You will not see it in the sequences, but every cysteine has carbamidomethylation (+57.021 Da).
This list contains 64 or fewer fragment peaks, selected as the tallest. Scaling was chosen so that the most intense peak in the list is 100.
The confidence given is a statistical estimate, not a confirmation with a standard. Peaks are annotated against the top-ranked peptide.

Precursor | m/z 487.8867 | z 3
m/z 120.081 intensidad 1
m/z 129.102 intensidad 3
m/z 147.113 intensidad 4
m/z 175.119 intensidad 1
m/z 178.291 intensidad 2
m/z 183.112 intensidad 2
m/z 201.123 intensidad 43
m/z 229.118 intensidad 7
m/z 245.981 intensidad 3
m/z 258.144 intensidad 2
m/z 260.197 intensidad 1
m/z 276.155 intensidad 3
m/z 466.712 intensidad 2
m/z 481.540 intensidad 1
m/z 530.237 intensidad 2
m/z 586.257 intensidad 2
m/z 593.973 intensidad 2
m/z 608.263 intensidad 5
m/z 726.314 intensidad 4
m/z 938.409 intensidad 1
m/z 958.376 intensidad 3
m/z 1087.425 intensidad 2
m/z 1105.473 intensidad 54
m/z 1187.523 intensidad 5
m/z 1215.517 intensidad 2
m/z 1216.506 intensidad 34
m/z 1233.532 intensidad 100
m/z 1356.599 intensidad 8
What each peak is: 129.10 is y1-H2O; 147.11 is y1; 201.12 is a2; 229.12 is b2; 258.14 is y2-H2O; 276.16 is y2; 608.26 is y10-H2O 2+; 1105.47 is y9; 1215.52 is y10-H2O; 1216.51 is y10-NH3; 1233.53 is y10
Top hit: DLQGRDEQS[+27.9949]EEK, 35% or something else, 65%
Measured neutral mass: 1460.638 Da

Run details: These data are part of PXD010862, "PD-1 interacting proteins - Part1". organism=Mus musculus. Sample details: material: CD4+ effector T cells; extract: Strep-Tactin affinity purification of PD-1 complexes. The peptides come from proteins digested with trypsin. Instrument of acquisition: Orbitrap Fusion Lumos. Peaks come from MaxQuant's processed lists, in which most multiply charged fragments are given as 1+.